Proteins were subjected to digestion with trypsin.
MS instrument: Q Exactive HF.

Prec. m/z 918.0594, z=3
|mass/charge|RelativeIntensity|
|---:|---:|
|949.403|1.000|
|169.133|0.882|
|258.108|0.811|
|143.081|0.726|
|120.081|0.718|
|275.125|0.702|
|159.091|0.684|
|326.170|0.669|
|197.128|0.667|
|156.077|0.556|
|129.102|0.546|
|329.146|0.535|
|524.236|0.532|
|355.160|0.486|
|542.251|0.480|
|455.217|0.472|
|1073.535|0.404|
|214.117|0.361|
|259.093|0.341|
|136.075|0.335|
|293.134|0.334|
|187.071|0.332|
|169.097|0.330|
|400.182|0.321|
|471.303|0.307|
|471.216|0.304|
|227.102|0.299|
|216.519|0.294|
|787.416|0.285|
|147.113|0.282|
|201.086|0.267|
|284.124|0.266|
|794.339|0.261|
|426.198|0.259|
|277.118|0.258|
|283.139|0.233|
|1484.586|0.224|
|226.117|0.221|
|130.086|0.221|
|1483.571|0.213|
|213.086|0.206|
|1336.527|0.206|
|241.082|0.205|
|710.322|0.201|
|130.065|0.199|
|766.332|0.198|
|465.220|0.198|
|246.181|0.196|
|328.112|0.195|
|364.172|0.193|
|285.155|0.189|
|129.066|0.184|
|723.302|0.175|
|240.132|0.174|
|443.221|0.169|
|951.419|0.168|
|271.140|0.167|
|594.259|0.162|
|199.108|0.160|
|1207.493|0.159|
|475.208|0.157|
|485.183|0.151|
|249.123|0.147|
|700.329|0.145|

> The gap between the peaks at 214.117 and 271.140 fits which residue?
The step is 57.023; glycine (G) has residue mass 57.021 and matches it.

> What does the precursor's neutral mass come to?
The m/z less the proton mass (1.00728), all multiplied by 3, is 2751.156 Da.

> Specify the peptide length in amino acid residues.
It contains 25 residues.

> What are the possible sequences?
AAAGEAAPVEESWFEEEPEEETAHH, probability 99%

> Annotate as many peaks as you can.
imm F = 120.081; b2 = 143.081; y1 = 156.077; imm W = 159.091; b3 = 214.117; internal AAP = 240.132; internal AGE = 258.108; b4 = 271.140; y2-H2O = 275.125; y2 = 293.134; internal PVE = 326.170; internal AAGE = 329.146; y3 = 364.172; b5 = 400.182; a6 = 443.221; y4 = 465.220; b6 = 471.216; y8²⁺ = 475.208; b7 = 542.251; y5 = 594.259; y6 = 723.302; y8 = 949.403; y10 = 1207.493; y11 = 1336.527; y12 = 1483.571; y12+i = 1484.586

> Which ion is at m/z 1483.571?
The ion observed at m/z 1483.571 is y12. It represents the last 12 residues (FEEEPEEETAHH), charge 1+.